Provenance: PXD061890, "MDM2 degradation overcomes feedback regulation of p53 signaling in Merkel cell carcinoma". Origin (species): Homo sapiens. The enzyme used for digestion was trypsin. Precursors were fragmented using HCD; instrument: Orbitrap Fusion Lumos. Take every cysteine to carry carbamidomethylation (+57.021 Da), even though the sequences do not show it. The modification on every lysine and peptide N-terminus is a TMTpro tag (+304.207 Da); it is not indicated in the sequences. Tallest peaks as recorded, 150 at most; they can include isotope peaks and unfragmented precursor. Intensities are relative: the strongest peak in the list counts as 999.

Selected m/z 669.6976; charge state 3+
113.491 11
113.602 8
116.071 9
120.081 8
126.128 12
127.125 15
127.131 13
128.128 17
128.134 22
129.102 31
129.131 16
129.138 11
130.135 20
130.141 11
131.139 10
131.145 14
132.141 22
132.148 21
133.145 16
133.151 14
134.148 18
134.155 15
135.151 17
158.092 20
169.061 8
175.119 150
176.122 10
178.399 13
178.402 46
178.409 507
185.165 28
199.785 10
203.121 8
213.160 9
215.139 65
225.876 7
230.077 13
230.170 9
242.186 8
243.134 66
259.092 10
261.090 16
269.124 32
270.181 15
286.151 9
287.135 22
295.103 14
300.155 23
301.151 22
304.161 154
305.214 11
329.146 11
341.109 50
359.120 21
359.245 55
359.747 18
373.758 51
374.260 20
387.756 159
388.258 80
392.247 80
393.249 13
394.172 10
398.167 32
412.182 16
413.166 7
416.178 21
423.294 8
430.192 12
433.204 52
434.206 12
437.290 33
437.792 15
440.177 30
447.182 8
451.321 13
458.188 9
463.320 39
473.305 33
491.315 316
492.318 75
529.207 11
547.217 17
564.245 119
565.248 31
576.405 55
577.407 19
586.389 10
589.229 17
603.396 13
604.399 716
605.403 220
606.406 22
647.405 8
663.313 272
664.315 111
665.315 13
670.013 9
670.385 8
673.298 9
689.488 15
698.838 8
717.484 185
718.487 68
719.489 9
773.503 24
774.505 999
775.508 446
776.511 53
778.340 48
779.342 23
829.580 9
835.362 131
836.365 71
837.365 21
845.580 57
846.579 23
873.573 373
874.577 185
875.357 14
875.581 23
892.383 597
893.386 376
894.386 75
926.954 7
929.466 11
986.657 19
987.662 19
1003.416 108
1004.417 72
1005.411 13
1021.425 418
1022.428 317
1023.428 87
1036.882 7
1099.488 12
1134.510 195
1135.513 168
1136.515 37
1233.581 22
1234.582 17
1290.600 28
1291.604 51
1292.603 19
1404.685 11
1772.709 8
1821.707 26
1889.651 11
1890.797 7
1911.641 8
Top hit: SVIIGVIEGGDVMEER
Conf.: high, 99%
PTMs: only the fixed ones
Formula: C80[13C]7H148N20[15N]2O29S
Calculated monoisotopic mass: 2006.0679 Da
Error: +1.5 ppm
Share of listed intensity explained: 83%
Backbone bonds with an ion: 15 of 15
Precursor neutral mass: 2006.071 Da
Explained peaks:
175.119,y1 +R
304.161,y2 +E
433.204,y3 +E
564.245,y4 +M
663.313,y5 +V
778.340,y6 +D
835.362,y7 +G
892.383,y8 +G
1021.425,y9 +E
1134.510,y10 +I
1233.581,y11 +V
1290.600,y12 +G
392.247,b1 +S
491.315,b2 +V
604.399,b3 +I
717.484,b4 +I
774.505,b5 +G
873.573,b6 +V
986.657,b7 +I
158.092,y1-NH3
286.151,y2-H2O
287.135,y2-NH3
416.178,y3-NH3
547.217,y4-NH3
875.357,y8-NH3
1003.416,y9-H2O
473.305,b2-H2O
586.389,b3-H2O
463.320,a2
576.405,a3
689.488,a4
845.580,a6
185.165,int. VI-CO
213.160,int. VI
215.139,int. IE-CO
230.077,int. GGD
243.134,int. IE
259.092,int. EE
261.090,int. ME
270.181,int. IGV
300.155,int. IEG
329.146,int. GGDV
359.120,int. EGGD
305.214,cleaved tag
126.128,reporter
127.125,reporter
127.131,reporter
128.128,reporter
128.134,reporter
129.131,reporter
129.138,reporter
130.135,reporter
130.141,reporter
131.139,reporter
131.145,reporter
132.141,reporter
132.148,reporter
133.145,reporter
133.151,reporter
134.148,reporter
134.155,reporter
135.151,reporter
176.122,y1 iso1
393.249,b1 iso1
434.206,y3 iso1
492.318,b2 iso1
565.248,y4 iso1
577.407,a3 iso1
605.403,b3 iso1
606.406,b3 iso2
664.315,y5 iso1
665.315,y5 iso2
718.487,b4 iso1
719.489,b4 iso2
775.508,b5 iso1
776.511,b5 iso2
779.342,y6 iso1
836.365,y7 iso1
837.365,y7 iso2
846.579,a6 iso1
874.577,b6 iso1
875.581,b6 iso2
893.386,y8 iso1
894.386,y8 iso2
987.662,b7 iso1
1004.417,y9-H2O iso1
1022.428,y9 iso1
1023.428,y9 iso2
1135.513,y10 iso1
1136.515,y10 iso2
1234.582,y11 iso1